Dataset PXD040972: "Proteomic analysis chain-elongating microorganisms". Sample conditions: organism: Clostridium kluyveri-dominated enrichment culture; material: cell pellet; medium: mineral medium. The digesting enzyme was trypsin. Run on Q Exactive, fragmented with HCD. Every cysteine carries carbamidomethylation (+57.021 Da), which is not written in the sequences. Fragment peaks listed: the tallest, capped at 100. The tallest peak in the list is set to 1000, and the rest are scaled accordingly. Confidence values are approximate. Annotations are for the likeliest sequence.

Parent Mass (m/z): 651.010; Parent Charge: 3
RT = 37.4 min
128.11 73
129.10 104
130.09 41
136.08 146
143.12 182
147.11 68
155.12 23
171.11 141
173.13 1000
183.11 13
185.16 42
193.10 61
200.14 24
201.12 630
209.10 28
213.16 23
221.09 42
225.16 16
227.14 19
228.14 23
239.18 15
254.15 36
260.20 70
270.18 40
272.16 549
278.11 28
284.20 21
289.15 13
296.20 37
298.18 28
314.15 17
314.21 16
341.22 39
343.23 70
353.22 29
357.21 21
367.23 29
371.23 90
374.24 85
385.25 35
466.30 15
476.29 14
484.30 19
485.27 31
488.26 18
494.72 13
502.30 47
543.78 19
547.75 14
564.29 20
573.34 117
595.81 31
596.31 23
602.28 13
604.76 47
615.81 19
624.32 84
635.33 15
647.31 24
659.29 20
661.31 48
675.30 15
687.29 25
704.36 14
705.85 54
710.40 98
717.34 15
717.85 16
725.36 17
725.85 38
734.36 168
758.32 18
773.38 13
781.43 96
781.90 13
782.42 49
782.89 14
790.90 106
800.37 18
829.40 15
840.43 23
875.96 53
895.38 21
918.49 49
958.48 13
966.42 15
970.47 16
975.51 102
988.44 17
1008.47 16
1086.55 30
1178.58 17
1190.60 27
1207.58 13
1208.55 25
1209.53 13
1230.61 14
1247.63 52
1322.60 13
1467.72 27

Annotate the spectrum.
mz,ion
147.11,y_1
260.20,y_2
374.24,y_3
502.30,y_4
573.34,y_5
710.40,y_6
781.43,y_7
918.49,y_8
975.51,y_9
488.26,y_9++
1190.60,y_11
1247.63,y_12
624.32,y_12++
705.85,y_13++
1467.72,y_14
734.36,y_14++
790.90,y_15++
840.43,y_16++
875.96,y_17++
201.12,b_2
272.16,b_3
371.23,b_4
129.10,y_1-H2O
130.09,y_1-NH3
357.21,y_3-NH3
485.27,y_4-NH3
1086.55,y_10-NH3
543.78,y_10-NH3++
1230.61,y_12-NH3
725.85,y_14-NH3++
781.90,y_15-H2O++
183.11,b_2-H2O
254.15,b_3-H2O
353.22,b_4-H2O
466.30,b_5-H2O
173.13,a_2
343.23,a_4
143.12,int. VA-CO
171.11,int. VA
185.16,int. VL-CO
193.10,int. GY-CO
200.14,int. NL-CO
209.10,int. HA
213.16,int. VL
221.09,int. GY
228.14,int. NL
270.18,int. VAV
278.11,int. GYG
284.20,int. AVL
314.15,int. AQN
341.22,int. AVLG
136.08,imm Y

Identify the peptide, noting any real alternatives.
#1 TVAVLGYGSQGHAHAQNLK (confidence 0.99)

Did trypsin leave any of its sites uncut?
Count: 0.

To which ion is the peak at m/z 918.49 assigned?
Ion y_8 is the peak at m/z 918.49: the last 8 residues (HAHAQNLK), charge 1+.